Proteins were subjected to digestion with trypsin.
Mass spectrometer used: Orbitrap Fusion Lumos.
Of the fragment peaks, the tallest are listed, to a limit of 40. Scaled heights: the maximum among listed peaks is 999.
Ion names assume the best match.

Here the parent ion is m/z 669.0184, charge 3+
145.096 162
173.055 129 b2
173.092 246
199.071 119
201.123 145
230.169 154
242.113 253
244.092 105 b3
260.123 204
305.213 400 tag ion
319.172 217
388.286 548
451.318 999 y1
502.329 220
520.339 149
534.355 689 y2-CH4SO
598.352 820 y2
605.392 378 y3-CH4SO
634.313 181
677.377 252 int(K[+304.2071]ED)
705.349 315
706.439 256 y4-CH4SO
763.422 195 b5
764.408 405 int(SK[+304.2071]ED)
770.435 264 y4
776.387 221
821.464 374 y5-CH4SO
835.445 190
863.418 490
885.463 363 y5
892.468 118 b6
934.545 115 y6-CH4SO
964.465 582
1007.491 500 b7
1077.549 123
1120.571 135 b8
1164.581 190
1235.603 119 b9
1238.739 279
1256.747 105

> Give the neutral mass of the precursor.
By the relation M = (m/z − 1.00728) × 3, M is 2004.033 Da.

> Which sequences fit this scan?
GDASK[+304.2071]EDIDTAM[+15.9949]K[+304.2071]
Chance of being right: 0.99

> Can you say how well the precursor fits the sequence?
Theoretical m/z = 669.0183, thus error = +0.2 ppm.

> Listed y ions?
y1, y2, y4 and y5.

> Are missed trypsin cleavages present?
Number missed: 1, directly after K5.

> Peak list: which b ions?
b2, b3, b5, b6, b7, b8 and b9.